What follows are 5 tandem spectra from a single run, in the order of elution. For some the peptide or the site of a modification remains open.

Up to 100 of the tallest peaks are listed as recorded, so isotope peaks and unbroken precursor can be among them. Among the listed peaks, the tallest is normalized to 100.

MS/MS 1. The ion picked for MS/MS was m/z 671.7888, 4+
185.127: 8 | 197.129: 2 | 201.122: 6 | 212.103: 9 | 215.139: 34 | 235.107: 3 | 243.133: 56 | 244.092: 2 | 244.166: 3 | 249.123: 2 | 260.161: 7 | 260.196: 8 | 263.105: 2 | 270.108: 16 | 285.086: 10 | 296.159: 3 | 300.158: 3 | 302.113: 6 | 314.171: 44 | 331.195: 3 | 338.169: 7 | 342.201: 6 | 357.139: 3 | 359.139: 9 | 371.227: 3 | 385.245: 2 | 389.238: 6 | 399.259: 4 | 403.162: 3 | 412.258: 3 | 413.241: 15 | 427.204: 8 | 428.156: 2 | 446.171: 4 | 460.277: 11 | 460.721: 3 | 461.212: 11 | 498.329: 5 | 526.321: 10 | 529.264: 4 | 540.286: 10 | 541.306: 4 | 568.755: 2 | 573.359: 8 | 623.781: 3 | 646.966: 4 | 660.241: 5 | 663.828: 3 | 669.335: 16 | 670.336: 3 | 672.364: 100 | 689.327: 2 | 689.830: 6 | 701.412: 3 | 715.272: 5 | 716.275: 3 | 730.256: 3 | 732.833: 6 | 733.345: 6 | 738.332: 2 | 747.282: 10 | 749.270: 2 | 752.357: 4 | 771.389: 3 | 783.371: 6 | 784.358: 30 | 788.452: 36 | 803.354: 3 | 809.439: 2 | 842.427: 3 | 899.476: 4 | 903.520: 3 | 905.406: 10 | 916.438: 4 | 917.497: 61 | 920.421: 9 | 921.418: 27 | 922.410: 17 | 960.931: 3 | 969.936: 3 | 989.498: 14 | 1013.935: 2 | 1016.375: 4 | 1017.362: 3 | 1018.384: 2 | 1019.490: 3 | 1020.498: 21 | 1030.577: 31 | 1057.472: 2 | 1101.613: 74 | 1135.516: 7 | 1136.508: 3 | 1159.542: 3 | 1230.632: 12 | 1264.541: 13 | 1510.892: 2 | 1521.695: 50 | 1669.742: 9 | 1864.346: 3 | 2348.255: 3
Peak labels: 427.204: y3, 540.286: y4, 669.335: y5, 784.358: y6, 921.418: y7, 461.212: y7++, 1020.498: y8, 1135.516: y9, 1264.541: y10, 689.327: y11++, 732.833: y12++, 1521.695: y13, 302.113: b2, 660.241: b5, 747.282: b6, 1016.375: b9, 623.781: y10-H2O++, 752.357: y13-H2O++, 960.931: y17-NH3++, 730.256: b6-NH3, 270.108: internal PGD, 357.139: internal SPGD, 359.139: internal PNM[+15.9949], 446.171: internal PNM[+15.9949]S, 670.336: y5 iso1
Possible sequences:
#1 WDPNM[+15.9949]SPGDFGSLEDVHN[+0.9840]EIHDR - 0.95
Chemical formula: C114H162N32O42S | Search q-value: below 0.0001 | Protein: tyrosinase (SMACR_01459, A0A8S8ZTB1)

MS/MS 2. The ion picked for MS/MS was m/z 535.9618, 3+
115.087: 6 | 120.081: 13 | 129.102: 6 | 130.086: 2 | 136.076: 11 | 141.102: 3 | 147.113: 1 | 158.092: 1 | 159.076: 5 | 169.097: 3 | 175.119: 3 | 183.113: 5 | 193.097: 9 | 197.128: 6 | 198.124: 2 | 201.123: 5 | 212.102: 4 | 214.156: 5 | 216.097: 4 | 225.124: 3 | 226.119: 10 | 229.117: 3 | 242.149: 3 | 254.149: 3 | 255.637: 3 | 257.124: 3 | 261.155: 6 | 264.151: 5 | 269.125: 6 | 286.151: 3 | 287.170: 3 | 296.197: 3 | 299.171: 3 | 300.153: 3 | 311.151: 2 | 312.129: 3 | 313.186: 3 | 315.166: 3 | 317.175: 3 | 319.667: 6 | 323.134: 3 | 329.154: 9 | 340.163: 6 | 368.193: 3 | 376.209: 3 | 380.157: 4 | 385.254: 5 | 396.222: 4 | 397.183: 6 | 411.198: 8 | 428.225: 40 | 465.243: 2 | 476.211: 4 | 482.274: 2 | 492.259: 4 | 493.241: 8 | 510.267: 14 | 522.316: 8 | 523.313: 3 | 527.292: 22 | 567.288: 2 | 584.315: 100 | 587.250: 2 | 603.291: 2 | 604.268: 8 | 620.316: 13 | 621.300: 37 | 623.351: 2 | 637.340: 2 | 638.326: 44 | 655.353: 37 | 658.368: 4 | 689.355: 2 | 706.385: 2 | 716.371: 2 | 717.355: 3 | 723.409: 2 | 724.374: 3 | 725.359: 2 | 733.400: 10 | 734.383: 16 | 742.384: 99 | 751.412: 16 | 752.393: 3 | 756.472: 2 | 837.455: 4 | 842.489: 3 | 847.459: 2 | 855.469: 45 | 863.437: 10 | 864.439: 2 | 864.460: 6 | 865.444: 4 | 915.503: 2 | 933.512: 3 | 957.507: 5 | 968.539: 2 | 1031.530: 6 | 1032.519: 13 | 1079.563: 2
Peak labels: 175.119: y1, 329.154: y3, 428.225: y4, 527.292: y5, 264.151: y5++, 584.315: y6, 655.353: y7, 742.384: y8, 855.469: y9, 242.149: b2, 299.171: b3, 396.222: b4, 510.267: b5, 638.326: b6, 751.412: b7, 158.092: y1-NH3, 312.129: y3-NH3, 411.198: y4-NH3, 255.637: y5-NH3++, 567.288: y6-NH3, 637.340: y7-H2O, 319.667: y7-NH3++, 724.374: y8-H2O, 725.359: y8-NH3, 837.455: y9-H2O, 225.124: b2-NH3, 492.259: b5-H2O, 493.241: b5-NH3, 620.316: b6-H2O, 621.300: b6-NH3, 733.400: b7-H2O, 734.383: b7-NH3, 847.459: b8-NH3, 933.512: b9-H2O, 214.156: a2, 482.274: a5, 723.409: a7, 159.076: internal SA, 183.113: internal LS-H2O, 201.123: internal LS, 212.102: internal PN, 216.097: internal SAG, 269.125: internal GPN, 315.166: internal SAGV, 340.163: internal PNQ, 397.183: internal GPNQ
Possible sequences:
#1 QLGPNQILSAGVVD[-18.0106]GR - 0.90
Chemical formula: C69H116N22O22 | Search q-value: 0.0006 | Protein: 5-methyltetrahydropteroyltriglutamate--homocysteine S-methyltransferase (SMACR_05345, A0A8S8ZWH3)

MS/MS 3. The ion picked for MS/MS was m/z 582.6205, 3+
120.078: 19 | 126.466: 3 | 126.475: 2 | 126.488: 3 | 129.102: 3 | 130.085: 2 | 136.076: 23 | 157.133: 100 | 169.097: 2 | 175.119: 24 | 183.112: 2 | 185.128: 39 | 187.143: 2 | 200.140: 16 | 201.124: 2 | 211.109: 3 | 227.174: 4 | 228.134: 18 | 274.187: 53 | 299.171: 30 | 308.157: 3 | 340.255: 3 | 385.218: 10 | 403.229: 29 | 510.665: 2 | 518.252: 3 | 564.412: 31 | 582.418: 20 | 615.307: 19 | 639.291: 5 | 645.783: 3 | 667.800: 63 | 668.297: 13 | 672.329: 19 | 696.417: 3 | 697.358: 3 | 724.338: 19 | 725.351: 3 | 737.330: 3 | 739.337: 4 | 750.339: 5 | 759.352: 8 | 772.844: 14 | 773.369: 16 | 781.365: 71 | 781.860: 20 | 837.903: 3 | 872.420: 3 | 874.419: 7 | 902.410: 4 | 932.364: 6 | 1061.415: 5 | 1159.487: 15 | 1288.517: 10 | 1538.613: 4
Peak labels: none made
Possible sequences: no peptide assigned

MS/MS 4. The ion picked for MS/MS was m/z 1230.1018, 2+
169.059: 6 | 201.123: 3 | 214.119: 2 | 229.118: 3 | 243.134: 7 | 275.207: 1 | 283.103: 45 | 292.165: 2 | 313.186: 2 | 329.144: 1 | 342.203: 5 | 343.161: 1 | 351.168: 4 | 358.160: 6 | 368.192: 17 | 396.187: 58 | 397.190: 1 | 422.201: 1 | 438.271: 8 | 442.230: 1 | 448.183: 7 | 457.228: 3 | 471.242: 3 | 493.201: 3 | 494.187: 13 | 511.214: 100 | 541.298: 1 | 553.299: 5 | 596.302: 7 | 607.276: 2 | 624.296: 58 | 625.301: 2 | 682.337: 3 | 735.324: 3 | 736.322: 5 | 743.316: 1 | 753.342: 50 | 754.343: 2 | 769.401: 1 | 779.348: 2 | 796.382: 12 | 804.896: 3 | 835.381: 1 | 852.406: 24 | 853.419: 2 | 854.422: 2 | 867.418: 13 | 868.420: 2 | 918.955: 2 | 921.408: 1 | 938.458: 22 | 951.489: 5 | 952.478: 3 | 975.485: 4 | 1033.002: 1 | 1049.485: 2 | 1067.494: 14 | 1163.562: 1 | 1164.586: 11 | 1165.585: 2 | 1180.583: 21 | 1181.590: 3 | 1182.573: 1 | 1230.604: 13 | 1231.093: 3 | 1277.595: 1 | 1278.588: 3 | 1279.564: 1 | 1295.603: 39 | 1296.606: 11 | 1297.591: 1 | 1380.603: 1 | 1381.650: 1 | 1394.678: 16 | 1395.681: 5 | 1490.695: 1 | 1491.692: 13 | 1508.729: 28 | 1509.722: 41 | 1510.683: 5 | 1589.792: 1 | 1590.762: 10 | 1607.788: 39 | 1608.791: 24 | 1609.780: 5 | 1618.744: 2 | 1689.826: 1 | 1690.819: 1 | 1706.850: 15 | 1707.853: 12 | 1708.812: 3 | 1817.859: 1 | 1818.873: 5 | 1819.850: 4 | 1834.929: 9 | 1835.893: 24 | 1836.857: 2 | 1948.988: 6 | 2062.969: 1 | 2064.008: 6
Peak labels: 275.207: y2, 438.271: y3, 553.299: y4, 682.337: y5, 796.382: y6, 867.418: y7, 938.458: y8, 1067.494: y9, 1180.583: y10, 1295.603: y11, 1394.678: y12, 1508.729: y13, 1607.788: y14, 1706.850: y15, 1835.893: y16, 1948.988: y17, 2064.008: y18, 169.059: b2, 283.103: b3, 396.187: b4, 511.214: b5, 624.296: b6, 753.342: b7, 852.406: b8, 951.489: b9, 1164.586: b11, 779.348: y6-NH3, 1049.485: y9-H2O, 1163.562: y10-NH3, 1277.595: y11-H2O, 1278.588: y11-NH3, 1490.695: y13-H2O, 1491.692: y13-NH3, 1589.792: y14-H2O, 1590.762: y14-NH3, 1689.826: y15-NH3, 1818.873: y16-NH3, 493.201: b5-H2O, 494.187: b5-NH3, 607.276: b6-NH3, 735.324: b7-H2O, 736.322: b7-NH3, 835.381: b8-NH3, 368.192: a4, 596.302: a6, 201.123: internal LD-CO, 214.119: internal VN, 229.118: internal LD, 243.134: internal IE, 292.165: internal YK, 313.186: internal VVN, 329.144: internal NVD, 342.203: internal LDI, 343.161: internal NLD, 358.160: internal DIE, 442.230: internal EVVN, 457.228: internal DIEV, 471.242: internal LDIE, 397.190: b4 iso1, 625.301: b6 iso1, 754.343: b7 iso1, 868.420: y7 iso1, 1165.585: b11 iso1, 1181.590: y10 iso1, 1296.606: y11 iso1, 1395.681: y12 iso1, 1509.722: y13 iso1, 1608.791: y14 iso1, 1690.819: y15-NH3 iso1, 1707.853: y15 iso1
Possible sequences:
#1 AN[-17.0265]NLDIEVVNVDLEAANEDYKK - 0.55
#2 ANN[-17.0265]LDIEVVNVDLEAANEDYKK - 0.15
Positional isomers that this scan does not fully resolve.

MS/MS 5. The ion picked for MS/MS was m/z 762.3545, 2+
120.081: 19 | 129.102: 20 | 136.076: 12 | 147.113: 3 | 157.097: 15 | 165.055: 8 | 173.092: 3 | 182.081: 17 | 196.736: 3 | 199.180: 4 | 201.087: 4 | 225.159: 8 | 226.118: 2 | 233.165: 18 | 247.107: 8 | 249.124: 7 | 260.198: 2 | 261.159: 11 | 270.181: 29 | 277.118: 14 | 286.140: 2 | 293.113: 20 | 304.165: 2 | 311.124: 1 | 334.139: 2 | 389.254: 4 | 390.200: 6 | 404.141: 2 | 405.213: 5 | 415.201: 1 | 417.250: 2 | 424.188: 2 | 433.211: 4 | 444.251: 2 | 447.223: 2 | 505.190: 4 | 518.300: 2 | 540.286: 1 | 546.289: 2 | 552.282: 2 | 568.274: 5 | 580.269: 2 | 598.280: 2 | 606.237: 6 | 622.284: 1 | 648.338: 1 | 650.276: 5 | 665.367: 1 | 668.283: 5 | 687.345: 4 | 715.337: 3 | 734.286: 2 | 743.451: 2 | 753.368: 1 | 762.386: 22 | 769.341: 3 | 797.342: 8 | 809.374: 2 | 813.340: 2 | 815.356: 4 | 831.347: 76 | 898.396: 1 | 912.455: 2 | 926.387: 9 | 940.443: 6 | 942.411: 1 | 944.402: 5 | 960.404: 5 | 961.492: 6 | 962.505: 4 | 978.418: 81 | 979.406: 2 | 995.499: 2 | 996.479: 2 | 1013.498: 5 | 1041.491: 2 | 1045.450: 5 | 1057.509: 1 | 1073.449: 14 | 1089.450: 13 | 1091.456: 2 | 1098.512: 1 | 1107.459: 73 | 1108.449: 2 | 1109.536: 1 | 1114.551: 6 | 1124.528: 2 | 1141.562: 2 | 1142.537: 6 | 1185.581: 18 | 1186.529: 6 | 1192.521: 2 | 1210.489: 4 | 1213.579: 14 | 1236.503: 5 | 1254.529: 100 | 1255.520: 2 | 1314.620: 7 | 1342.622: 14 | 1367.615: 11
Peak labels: 182.081: y1, 311.124: y2, 809.374: y7, 1107.459: y9, 1254.529: y10, 1367.615: y11, 157.097: b2, 270.181: b3, 417.250: b4, 568.274: b5, 715.337: b6, 940.443: b8, 1041.491: b9, 1142.537: b10, 1213.579: b11, 1342.622: b12, 293.113: y2-H2O, 1089.450: y9-H2O, 1236.503: y10-H2O, 1124.528: b10-H2O, 129.102: a2, 389.254: a4, 687.345: a6, 912.455: a8, 1013.498: a9, 1114.551: a10, 173.092: internal TA, 201.087: internal AE, 226.118: internal PQ, 233.165: internal IF-CO, 261.159: internal IF, 120.081: immonium F, 136.076: immonium Y
Possible sequences:
#1 GVIFEFPQTTAEY and a sodium ion in place of a proton (+21.982 Da), position not fixed by the fragments - 0.90
Protein: 40S ribosomal protein S7 (SMACR_06672, A0A8S8ZP33)

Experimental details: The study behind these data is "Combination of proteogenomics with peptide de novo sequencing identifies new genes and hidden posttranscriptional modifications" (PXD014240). The sample under study is from Sordaria macrospora. Sample conditions: strain: R19027 (wild type); genotype: wild type; genome: PRJNA391581; material: mycelium; time: 7 days; medium: BMM liquid medium; method: trypsin digestion, pH 8. Cleaved with trypsin.